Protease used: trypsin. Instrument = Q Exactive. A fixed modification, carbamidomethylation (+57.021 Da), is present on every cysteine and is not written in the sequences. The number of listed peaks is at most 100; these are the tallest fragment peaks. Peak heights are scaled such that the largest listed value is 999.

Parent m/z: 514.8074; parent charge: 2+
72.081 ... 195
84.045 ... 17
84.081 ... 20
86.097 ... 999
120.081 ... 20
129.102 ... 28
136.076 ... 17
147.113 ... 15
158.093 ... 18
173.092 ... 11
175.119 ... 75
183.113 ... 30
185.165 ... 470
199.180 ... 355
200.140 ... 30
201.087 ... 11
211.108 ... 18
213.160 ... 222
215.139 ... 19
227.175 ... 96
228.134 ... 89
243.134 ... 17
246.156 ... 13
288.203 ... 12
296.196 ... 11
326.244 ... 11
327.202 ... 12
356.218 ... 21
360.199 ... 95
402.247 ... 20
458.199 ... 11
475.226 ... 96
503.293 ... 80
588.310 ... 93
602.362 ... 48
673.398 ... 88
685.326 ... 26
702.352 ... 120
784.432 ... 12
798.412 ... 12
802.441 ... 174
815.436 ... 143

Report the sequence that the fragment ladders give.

Precursor at m/z 514.8074 and 2+, hence neutral mass 1027.600 Da.

y series, C-terminal end first, starting from the mass of water plus a proton (19.018):
y1 175.119: +156.101 = R
y2 288.203: +113.084 = L/I
y3 402.247: +114.044 = N
y4 503.293: +101.046 = T
y5 602.362: +99.069 = V
y6 673.398: +71.036 = A
y7 802.441: +129.043 = E
Last y -> MH+ (whole peptide): 226.17 = perhaps L/I + L/I

In the b series, reading runs from the N-terminus and begins at a proton (1.007):
b2 227.175: +226.168 = perhaps L/I + L/I
b3 356.218: +129.043 = E

So far the sequence reads (226.168 Da)EAVTNLR, with masses in place of the unread parts. Each L may be isoleucine.

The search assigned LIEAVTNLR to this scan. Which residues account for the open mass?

226.168: LI, 226.168 by calculation
Total: 1027.603 Da calculated, 1027.600 Da from the precursor.

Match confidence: confident, 99%
Peak annotations: y1 = 175.119, y2 = 288.203, y3 = 402.247, y4 = 503.293, y5 = 602.362, y6 = 673.398, y7 = 802.441, b2 = 227.175, b3 = 356.218, y1-NH3 = 158.093, y7-H2O = 784.432, a2 = 199.180, int EA-CO = 173.092, int NL-CO = 200.140, int EA = 201.087, int IE-CO = 215.139, int NL = 228.134, int IE = 243.134, imm V = 72.081, imm E-H2O = 84.045, imm L/I = 86.097